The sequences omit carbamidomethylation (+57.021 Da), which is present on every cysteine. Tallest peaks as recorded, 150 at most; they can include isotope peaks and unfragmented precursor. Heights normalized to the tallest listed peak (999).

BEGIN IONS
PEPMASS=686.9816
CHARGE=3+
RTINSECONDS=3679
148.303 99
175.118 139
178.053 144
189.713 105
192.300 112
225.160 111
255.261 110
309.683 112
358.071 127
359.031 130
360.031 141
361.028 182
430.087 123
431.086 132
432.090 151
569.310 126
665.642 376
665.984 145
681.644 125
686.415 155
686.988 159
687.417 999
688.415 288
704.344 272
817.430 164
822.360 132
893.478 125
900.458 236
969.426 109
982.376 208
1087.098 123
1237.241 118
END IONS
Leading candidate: MRSENFGCLM[+15.9949]ITHYQR
Match probability: 0.90
Formula: C86H135N27O26S3; Monoisotopic mass: 2057.9234 Da; Precursor mass error: -0.2 ppm; Share of listed intensity explained: 26%; Precursor neutral mass: 2057.923 Da; Order not shown by the fragments: M1-G7, L9-M10, T12-Q15
Ions assigned:
mz,ion
175.12,y1
665.64,parent-CH4SO+++
704.34,y5
817.43,y6
822.36,b7
900.46,y7-CH4SO
982.38,b8

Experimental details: This one is from Bacillus atrophaeus ATCC 9372. Sample conditions: strain: ATCC 9372; material: spores; extract: SDS-PAGE single band, trypsin digest. Peptides were produced with trypsin as the protease. The mass spectrometer was Q Exactive HF.